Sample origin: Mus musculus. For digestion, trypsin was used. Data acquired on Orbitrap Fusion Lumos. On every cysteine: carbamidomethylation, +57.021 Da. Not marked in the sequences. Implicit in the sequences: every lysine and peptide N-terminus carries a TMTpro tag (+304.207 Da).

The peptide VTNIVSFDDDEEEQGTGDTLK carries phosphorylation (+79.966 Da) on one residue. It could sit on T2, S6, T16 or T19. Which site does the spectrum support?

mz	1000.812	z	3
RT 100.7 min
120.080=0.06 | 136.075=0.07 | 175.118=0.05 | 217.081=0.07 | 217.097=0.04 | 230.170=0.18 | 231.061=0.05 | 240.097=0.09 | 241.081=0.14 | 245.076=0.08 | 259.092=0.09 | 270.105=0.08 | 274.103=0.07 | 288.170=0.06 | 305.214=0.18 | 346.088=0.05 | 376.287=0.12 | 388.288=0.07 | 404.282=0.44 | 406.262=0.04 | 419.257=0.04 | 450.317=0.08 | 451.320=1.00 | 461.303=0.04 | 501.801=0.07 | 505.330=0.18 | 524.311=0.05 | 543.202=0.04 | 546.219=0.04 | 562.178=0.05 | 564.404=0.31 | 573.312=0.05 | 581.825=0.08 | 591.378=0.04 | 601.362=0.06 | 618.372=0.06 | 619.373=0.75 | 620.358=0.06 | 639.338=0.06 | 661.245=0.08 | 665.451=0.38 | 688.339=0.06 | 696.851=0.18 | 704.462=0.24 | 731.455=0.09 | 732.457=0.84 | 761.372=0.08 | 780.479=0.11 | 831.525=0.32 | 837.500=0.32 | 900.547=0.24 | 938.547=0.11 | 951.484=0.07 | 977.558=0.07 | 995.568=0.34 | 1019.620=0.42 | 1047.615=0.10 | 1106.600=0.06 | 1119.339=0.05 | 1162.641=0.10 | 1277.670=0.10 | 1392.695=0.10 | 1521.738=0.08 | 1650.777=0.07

Modification at S6 explains b3 at 619.373, b4 at 732.457 and b5 at 831.525; modification at T2 does not. Fits S6, not T16: y6 at 938.547 and y7 at 995.568. Compatible with y3 at 665.451, y5 at 837.500 and y7 at 995.568: S6. Not compatible: T19. The site is S6, and the peptide is written VTNIVS[Phospho]FDDDEEEQGTGDTLK.

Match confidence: 99%
Marked peaks: imm F 120.080, internal DT 217.081, internal DD 231.061, internal EE-H2O 241.081, internal DE 245.076, internal EE 259.092, internal TGD 274.103, intact tag 305.214, internal DDD 346.088, a1 376.287, b1 404.282, y5^2 419.257, y1 451.320, b2 505.330, y2 564.404, a3 591.378, b3-H2O 601.362, b3 619.373, y3 665.451, a4 704.462, b4 732.457, y4 780.479, b5 831.525, y5 837.500, b6-H3PO4 900.547, y6 938.547, y7-H2O 977.558, y7 995.568, b7-H3PO4 1047.615, y8-NH3 1106.600, b8-H3PO4 1162.641, b9-H3PO4 1277.670, b10-H3PO4 1392.695, b11-H3PO4 1521.738, b12-H3PO4 1650.777